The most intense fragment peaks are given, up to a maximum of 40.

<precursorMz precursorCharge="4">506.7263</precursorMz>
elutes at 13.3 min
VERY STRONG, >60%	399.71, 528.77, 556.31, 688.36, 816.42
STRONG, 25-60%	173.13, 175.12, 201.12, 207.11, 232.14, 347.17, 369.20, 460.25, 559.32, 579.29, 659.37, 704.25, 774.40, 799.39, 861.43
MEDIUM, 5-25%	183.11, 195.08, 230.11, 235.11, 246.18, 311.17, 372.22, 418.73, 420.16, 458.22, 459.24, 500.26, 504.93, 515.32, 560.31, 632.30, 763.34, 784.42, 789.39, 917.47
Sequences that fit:
#1 AYHDC[Carbamidomethyl]GYTGYVRPDHGR, confident
Calculated monoisotopic mass: 2022.8755 Da | Precursor mass error: +0.3 ppm | Share of listed intensity explained: 29% | Backbone bonds with an ion: 9 of 16
Fragment matches:
| m/z | ion |
|---|---|
| 175.12 | y1 |
| 207.11 | a2 |
| 232.14 | y2 |
| 235.11 | b2 |
| 369.20 | y3 |
| 418.73 | y7^2+ |
| 500.26 | y8^2+ |
| 528.77 | y9^2+ |
| 579.29 | y10^2+ |
| 704.25 | b6 |

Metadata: Protein digestion was performed with trypsin. Instrument and fragmentation method: Orbitrap Fusion, HCD.